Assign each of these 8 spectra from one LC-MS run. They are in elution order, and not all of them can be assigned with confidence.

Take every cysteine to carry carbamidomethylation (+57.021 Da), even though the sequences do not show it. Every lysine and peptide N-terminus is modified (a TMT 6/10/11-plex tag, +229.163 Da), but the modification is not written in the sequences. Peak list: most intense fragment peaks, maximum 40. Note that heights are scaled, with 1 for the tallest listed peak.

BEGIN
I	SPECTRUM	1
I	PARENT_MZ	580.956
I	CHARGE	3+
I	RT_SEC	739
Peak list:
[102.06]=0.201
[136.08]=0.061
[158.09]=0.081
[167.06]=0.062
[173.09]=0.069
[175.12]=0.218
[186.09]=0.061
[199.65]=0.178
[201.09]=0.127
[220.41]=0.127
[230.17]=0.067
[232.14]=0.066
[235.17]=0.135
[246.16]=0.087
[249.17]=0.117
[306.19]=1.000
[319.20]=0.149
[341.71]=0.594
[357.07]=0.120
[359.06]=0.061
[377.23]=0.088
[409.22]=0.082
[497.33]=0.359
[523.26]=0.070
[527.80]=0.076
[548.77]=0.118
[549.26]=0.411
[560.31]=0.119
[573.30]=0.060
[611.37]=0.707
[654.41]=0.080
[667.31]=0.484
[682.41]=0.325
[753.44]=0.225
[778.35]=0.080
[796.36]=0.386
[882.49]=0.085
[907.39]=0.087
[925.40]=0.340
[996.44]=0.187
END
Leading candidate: unassigned

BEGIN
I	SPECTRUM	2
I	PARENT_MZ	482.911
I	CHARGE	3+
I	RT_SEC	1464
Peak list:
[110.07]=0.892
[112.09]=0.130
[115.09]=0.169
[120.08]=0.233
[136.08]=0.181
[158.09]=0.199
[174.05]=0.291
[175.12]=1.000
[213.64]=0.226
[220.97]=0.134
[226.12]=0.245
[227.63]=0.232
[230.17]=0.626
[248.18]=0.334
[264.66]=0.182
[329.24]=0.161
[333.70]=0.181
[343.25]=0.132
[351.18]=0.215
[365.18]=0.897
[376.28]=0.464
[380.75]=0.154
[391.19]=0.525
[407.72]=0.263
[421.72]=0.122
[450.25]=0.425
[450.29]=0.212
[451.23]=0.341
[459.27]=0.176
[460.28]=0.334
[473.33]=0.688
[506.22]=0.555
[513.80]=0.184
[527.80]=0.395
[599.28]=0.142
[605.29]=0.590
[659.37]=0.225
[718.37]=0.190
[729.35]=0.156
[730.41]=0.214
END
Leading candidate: no reliable match

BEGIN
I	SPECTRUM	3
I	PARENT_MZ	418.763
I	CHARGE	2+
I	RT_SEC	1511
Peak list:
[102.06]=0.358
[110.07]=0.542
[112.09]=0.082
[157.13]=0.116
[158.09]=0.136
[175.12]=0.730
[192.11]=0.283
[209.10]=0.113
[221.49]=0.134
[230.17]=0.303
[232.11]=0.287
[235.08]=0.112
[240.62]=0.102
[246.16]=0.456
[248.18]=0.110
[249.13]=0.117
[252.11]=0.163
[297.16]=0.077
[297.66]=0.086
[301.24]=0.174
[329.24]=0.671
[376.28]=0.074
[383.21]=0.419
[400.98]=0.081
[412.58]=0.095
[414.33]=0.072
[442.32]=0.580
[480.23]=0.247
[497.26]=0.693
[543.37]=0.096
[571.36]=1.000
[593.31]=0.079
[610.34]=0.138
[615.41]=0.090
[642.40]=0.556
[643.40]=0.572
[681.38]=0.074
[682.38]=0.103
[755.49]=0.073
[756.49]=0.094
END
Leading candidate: unidentified
Several fragments fit a peptide of similar m/z: VIEALNHAR (3+, m/z 417.92): 175.12 is y1 | 246.16 is y2 | 383.21 is y3 | 442.32 is b2 | 497.26 is y4 | 571.36 is b3 | 610.34 is y5 | 642.40 is b4 | 755.49 is b5

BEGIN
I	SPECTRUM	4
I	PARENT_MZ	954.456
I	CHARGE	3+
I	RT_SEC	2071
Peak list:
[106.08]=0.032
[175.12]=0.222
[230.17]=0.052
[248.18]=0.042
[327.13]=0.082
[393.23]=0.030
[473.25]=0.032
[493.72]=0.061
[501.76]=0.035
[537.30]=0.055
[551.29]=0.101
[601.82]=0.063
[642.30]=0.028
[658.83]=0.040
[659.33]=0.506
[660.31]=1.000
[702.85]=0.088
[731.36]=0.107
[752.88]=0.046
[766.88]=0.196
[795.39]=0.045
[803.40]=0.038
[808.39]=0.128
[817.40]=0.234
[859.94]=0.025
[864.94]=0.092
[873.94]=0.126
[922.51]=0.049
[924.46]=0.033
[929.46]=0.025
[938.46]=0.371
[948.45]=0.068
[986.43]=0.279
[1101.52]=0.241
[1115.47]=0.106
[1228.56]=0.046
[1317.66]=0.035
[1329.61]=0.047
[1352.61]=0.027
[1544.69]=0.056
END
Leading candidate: no confident match

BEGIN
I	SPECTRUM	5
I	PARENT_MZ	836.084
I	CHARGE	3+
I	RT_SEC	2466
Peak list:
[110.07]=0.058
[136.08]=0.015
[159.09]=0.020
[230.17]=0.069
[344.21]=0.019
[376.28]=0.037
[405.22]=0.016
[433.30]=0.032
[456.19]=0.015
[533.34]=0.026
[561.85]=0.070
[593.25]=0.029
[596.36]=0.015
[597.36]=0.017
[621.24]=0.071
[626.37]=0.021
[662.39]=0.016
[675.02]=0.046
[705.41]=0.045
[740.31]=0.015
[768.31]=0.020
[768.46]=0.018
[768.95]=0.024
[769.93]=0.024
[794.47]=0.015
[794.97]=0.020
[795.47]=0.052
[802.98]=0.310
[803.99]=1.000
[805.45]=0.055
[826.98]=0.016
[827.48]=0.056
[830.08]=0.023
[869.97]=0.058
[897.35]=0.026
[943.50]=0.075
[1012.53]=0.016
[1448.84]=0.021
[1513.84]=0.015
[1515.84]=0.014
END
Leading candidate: none found

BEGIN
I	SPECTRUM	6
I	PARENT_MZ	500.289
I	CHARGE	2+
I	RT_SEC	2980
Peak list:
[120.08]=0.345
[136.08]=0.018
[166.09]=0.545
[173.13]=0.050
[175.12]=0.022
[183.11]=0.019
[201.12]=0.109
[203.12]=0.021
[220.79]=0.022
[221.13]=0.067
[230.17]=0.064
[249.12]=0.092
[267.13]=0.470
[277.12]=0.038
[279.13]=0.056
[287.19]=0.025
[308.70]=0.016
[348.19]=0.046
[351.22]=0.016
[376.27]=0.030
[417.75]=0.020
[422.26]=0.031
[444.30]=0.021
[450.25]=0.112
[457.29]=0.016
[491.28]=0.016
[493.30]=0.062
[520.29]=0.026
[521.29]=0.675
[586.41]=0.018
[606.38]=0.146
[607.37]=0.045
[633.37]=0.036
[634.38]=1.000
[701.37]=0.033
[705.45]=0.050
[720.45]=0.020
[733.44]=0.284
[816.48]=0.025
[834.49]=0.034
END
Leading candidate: GYAIVTF (confidence 85%)
Ion assignments: 166.09 is y1 | 267.13 is y2 | 287.19 is b1 | 450.25 is b2 | 521.29 is b3 | 634.38 is b4 | 733.44 is b5 | 834.49 is b6 | 249.12 is y2-H2O | 348.19 is y3-H2O | 816.48 is b6-H2O | 422.26 is a2 | 493.30 is a3 | 606.38 is a4 | 705.45 is a5 | 491.28 is prec-H2O 2+ | 173.13 is int VT-CO | 183.11 is int VT-H2O | 201.12 is int VT | 120.08 is immonium F | 136.08 is immonium Y | 230.17 is whole tag

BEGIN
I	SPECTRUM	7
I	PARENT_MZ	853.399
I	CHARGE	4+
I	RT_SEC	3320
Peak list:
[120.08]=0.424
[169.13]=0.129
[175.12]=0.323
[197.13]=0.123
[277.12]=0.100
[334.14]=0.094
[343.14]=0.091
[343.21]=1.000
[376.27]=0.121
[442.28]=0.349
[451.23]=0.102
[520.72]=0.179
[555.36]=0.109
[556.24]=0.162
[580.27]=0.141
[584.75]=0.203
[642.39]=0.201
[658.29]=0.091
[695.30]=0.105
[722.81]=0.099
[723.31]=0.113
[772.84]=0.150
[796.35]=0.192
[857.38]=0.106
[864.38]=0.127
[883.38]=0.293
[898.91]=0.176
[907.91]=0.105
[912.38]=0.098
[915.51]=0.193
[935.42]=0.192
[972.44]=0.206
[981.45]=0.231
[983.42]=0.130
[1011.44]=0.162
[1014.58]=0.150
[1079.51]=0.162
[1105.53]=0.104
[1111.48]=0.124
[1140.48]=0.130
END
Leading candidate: unassigned

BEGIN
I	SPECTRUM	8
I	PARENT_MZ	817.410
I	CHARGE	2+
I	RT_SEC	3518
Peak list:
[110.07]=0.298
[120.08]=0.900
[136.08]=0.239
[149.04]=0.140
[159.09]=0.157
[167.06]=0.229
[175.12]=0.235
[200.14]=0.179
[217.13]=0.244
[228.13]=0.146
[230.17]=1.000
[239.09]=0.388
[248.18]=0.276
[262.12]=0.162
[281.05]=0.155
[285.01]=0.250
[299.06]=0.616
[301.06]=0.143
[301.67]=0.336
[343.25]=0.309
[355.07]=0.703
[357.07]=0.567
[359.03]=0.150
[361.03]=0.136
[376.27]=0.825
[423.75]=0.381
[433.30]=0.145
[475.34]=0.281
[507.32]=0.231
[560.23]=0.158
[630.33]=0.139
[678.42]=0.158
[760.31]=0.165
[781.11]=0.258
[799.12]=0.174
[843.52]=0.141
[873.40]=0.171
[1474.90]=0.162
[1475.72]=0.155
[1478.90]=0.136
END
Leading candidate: none found

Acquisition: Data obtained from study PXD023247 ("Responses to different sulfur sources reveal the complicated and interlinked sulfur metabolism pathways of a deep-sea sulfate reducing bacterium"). Sample source (organism): Oceanidesulfovibrio marinus. The sample: run type: fraction series; strain: CS1; material: cells. Protease for the digest: trypsin. For these measurements the instrument was Q Exactive Plus and fragmentation was done by HCD.